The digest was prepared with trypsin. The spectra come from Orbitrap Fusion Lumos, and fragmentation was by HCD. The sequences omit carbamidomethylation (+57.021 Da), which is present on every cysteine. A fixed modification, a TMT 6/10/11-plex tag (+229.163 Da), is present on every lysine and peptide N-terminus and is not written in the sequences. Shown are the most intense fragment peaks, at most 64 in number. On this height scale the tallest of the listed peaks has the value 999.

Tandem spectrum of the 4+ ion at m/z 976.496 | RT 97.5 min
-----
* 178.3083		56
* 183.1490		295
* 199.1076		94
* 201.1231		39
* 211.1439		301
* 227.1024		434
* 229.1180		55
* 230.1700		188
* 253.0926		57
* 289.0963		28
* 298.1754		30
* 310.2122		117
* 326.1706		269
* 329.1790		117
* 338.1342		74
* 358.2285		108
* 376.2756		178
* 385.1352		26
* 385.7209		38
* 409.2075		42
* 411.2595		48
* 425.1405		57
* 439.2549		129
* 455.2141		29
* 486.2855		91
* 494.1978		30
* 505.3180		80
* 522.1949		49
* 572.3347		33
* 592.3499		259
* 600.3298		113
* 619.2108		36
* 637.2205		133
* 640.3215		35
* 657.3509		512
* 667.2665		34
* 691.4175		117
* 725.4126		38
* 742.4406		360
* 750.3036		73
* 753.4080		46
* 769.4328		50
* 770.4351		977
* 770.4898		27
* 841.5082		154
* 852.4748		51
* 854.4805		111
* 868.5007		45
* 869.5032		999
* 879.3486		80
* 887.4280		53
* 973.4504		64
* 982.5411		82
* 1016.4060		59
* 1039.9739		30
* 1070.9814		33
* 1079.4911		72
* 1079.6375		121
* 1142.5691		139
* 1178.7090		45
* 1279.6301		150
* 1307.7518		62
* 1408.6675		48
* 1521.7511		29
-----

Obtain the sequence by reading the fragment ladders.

The precursor ion (m/z 976.496, charge 4+) has a neutral mass of 3901.955 Da.

Here is the y series, read from the C-terminus and starting from water plus a proton (19.018):
y1 376.2756: +357.2578 = K(+229.16)
y2 505.3180: +129.0424 = E
y3 592.3499: +87.0319 = S
y4 691.4175: +99.0676 = V
y5 854.4805: +163.0630 = Y
y6 982.5411: +128.0606 = Q
y7 1142.5691: +160.0280 = C(+57.02)
y8 1279.6301: +137.0610 = H
y9 1408.6675: +129.0374 = E
y10 1521.7511: +113.0836 = L/I
Going from the last y ion to the whole peptide (MH+): 2381.21 = an unresolved gap

Reading from the N-terminal end, the b series starts at a proton (1.007):
b1 358.2285: +357.2212 = Q with the terminal +229.16
b2 486.2855: +128.0570 = Q
b3 600.3298: +114.0443 = N
b4 657.3509: +57.0211 = G
b5 770.4351: +113.0842 = L/I
b6 869.5032: +99.0681 = V
b8 1079.6375: +210.1343 = perhaps L/I + P (order unknown)
b9 1178.7090: +99.0715 = V
b10 1307.7518: +129.0428 = E

Between the cleavages of b 1307.7518 and y 1521.7511, by the precursor mass: 1074.47 = an unresolved gap

Partial sequence: QQNGLV[210.1343]VE[1074.47]LEHCQYVSEK. L is written for L/I.

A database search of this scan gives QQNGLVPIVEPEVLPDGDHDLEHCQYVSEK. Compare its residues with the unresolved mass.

210.1343 Da is PI, whose residues add up to 210.137.
1074.47 Da is PEVLPDGDHD, whose residues add up to 1074.462.
The whole peptide comes to 3901.956 Da, against 3901.955 measured.

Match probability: 99%
Explained peaks:
183.1490 internal PI-CO
199.1076 internal EP-CO
201.1231 internal VE-CO
211.1439 internal PI
227.1024 internal EP
229.1180 internal VE
230.1700 intact tag
253.0926 internal DH
289.0963 internal CQ
310.2122 internal LVP
326.1706 internal VEP
358.2285 b1
376.2756 y1
385.1352 internal PDGD
425.1405 internal DGDH
439.2549 internal PIVE
455.2141 internal VEPE
486.2855 b2
505.3180 y2
522.1949 internal PDGDH
572.3347 a3
592.3499 y3
600.3298 b3
637.2205 internal PDGDHD
640.3215 y8^2+
657.3509 b4
691.4175 y4
742.4406 a5
753.4080 b5-NH3
770.4351 b5
841.5082 a6
852.4748 b6-NH3
854.4805 y5
869.5032 b6
887.4280 y12^2+
973.4504 y14^2+
982.5411 y6
1070.9814 y16-NH3^2+
1079.4911 y16^2+
1079.6375 b8
1142.5691 y7
1178.7090 b9
1279.6301 y8
1307.7518 b10
1408.6675 y9
1521.7511 y10